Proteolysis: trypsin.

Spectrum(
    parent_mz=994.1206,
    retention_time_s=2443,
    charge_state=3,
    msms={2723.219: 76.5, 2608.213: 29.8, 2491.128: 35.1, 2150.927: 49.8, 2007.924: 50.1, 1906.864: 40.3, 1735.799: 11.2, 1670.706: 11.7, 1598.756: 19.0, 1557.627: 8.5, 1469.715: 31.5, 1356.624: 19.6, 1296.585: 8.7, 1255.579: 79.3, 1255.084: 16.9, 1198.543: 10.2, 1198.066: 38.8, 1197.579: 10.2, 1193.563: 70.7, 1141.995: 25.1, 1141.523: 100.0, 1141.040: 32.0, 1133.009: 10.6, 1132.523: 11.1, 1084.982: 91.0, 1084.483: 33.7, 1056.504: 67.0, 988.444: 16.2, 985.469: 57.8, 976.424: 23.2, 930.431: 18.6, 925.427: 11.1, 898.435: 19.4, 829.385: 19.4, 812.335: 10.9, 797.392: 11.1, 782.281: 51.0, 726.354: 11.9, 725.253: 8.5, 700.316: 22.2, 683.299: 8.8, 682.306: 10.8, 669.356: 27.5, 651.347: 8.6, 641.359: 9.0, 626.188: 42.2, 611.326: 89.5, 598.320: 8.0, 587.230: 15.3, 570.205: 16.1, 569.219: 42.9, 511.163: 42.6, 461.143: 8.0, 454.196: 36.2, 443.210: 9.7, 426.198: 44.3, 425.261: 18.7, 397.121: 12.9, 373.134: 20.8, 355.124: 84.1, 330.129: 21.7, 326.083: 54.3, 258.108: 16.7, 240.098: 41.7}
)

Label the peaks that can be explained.
425.261 y3, 611.326 y5, 726.354 y6, 797.392 y7, 898.435 y8, 985.469 y9, 1056.504 y10, 1193.563 y11, 1356.624 y12, 1469.715 y13, 1598.756 y14, 1735.799 y15, 925.427 y16^2+, 1906.864 y17, 2007.924 y18, 1084.483 y19^2+, 1197.579 y21^2+, 1255.084 y22^2+, 2608.213 y23, 2723.219 y24, 258.108 b2, 373.134 b3, 587.230 b5, 700.316 b6, 2150.927 y19-NH3, 1132.523 y20-NH3^2+, 2491.128 y22-H2O, 240.098 b2-H2O, 355.124 b3-H2O, 454.196 b4-H2O, 569.219 b5-H2O, 570.205 b5-NH3, 682.306 b6-H2O, 988.444 parent-NH3^3+, 330.129 internal DVD, 443.210 internal DVDI

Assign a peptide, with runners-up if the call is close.
- EQDVDIIC(+57.02)TGNHELYHASTADGEHLR | high

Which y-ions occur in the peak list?
y3, y5, y6, y7, y8, y9, y10, y11, y12, y13, y14, y15, y16, y17, y18, y19, y21, y22, y23 and y24.

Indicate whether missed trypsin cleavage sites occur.
None.

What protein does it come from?
Calcineurin-like phosphoesterase domain-containing protein (SMACR_01344, A0A8S8ZXE6), residues 117 to 142.